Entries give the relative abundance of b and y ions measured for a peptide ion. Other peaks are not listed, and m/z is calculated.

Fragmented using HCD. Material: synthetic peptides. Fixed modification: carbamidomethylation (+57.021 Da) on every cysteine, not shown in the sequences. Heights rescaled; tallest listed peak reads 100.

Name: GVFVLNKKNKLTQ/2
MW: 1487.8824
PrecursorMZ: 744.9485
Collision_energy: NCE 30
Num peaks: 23
147.076 87 y1
157.097 9 b2
248.124 56 y2
304.166 100 b3
361.208 7 y3
403.234 48 b4
487.293 6 y8^2+
489.303 9 y4
516.318 9 b5
543.835 26 y9^2+
564.848 9 b10^2+
593.369 22 y10^2+
603.346 17 y5
621.390 41 b11^2+
666.904 43 y11^2+
671.914 61 b12^2+
731.441 24 y6
859.536 17 y7
886.551 6 b8
973.579 39 y8
1086.663 37 y9
1185.731 11 y10
1241.773 15 b11

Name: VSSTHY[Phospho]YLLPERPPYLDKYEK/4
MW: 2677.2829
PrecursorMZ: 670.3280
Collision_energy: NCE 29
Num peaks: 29
147.113 4 y1
187.108 5 b2
276.155 2 y2
439.219 4 y3
459.673 4 b7^2+
512.268 20 y12^3+
516.215 4 b8^2+
549.963 2 y13^3+
567.314 5 y4
572.757 1 b9^2+
654.851 2 y10^2+
682.341 3 y5
719.372 4 y11^2+
755.276 2 b6
767.899 100 y12^2+
795.425 2 y6
802.391 2 y18^3+
812.382 1 b13^2+
824.441 12 y13^2+
831.401 13 y19^3+
860.412 29 y20^3+
880.983 3 y14^2+
918.339 12 b7
942.440 2 b15^2+
962.514 1 y15^2+
1031.423 23 b8
1084.029 1 y16^2+
1144.507 4 b9
1152.594 2 y9

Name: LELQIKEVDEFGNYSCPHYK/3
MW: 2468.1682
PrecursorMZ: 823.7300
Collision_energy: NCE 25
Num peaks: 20
147.113 20 y1
243.134 60 b2
310.176 40 y2
477.711 20 y7^2+
484.277 40 b4
544.288 60 y4
597.361 60 b5
636.777 60 y10^2+
704.318 20 y5
758.388 20 b13^2+
791.350 80 y6
936.915 40 y15^2+
954.414 60 y7
1068.457 20 y8
1068.594 20 b9
1080.507 40 b18^2+
1114.028 60 y18^2+
1125.478 100 y9
1162.039 20 b19^2+
1197.636 60 b10

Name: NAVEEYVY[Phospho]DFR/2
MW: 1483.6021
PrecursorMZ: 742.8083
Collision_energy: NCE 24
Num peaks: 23
175.119 5 y1
186.087 48 b2
285.156 80 b3
322.187 20 y2
390.160 2 y5^2+
414.198 19 b4
437.214 6 y3
471.691 3 y6^2+
536.213 3 y7^2+
543.241 15 b5
600.734 5 y8^2+
650.268 21 y9^2+
680.244 40 y4
685.787 4 y10^2+
706.304 9 b6
779.312 38 y5
805.373 5 b7
942.376 64 y6
1048.402 1 b8
1071.418 41 y7
1163.429 3 b9
1200.461 100 y8
1299.529 31 y9

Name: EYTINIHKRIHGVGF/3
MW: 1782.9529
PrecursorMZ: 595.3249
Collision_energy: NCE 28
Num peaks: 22
166.086 68 y1
223.108 62 y2
293.113 12 b2
322.176 3 y3
379.198 3 y4
394.161 3 b3
457.272 6 y8^2+
516.257 5 y5
525.801 24 y9^2+
578.317 2 b9^2+
582.343 19 y10^2+
629.341 2 y6
639.365 83 y11^2+
695.907 47 y12^2+
703.389 2 b11^2+
746.431 100 y13^2+
781.434 4 b13^2+
785.442 5 y7
809.944 6 b14^2+
827.962 9 y14^2+
913.537 4 y8
1050.596 4 y9

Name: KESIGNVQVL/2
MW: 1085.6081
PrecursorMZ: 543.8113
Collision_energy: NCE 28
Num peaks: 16
132.102 26 y1
231.170 41 y2
258.145 3 b2
315.166 5 b6^2+
345.177 3 b3
359.229 4 y3
364.701 27 b7^2+
428.730 17 b8^2+
458.261 10 b4
478.264 9 b9^2+
515.282 4 b5
629.325 47 b6
728.394 41 b7
829.478 1 y8
856.452 100 b8
955.521 24 b9

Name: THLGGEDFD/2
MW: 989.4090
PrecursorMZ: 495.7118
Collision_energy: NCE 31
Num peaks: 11
134.045 38 y1
239.114 25 b2
281.113 19 y2
298.145 3 b6^2+
352.198 21 b3
355.659 5 b7^2+
409.219 6 b4
466.241 6 b5
595.283 16 b6
710.310 100 b7
857.379 15 b8

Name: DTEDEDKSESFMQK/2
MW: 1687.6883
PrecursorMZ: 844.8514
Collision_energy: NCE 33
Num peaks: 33
147.113 68 y1
217.082 72 b2
275.171 66 y2
346.124 28 b3
406.212 63 y3
461.151 38 b4
492.745 5 y8^2+
525.199 2 b9^2+
550.258 10 y9^2+
553.280 29 y4
568.715 6 b10^2+
590.194 24 b5
614.779 14 y10^2+
640.312 54 y5
642.249 3 b11^2+
672.293 50 y11^2+
705.221 20 b6
736.814 41 y12^2+
769.355 26 y6
787.338 60 y13^2+
833.316 13 b7
856.387 100 y7
920.348 27 b8
984.482 47 y8
1049.391 27 b9
1099.509 48 y9
1136.423 24 b10
1228.551 27 y10
1283.491 20 b11
1343.578 35 y11
1414.531 14 b12
1472.621 13 y12
1542.590 8 b13

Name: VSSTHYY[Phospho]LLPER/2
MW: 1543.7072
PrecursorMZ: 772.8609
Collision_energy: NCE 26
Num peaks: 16
175.119 33 y1
401.214 100 y3
512.246 32 b5
514.298 17 y4
585.771 63 y8^2+
627.382 8 y5
636.295 24 y9^2+
675.310 19 b6
679.811 45 y10^2+
723.327 53 y11^2+
870.412 34 y6
918.339 8 b7
1033.475 50 y7
1144.507 58 b9
1170.534 23 y8
1370.603 8 b11

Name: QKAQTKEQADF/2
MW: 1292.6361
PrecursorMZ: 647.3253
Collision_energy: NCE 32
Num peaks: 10
166.086 79 y1
281.113 78 y2
328.198 56 b3
564.786 47 b10^2+
583.296 32 y10^2+
737.346 52 y6
814.442 21 b7
838.394 75 y7
966.453 33 y8
1037.490 100 y9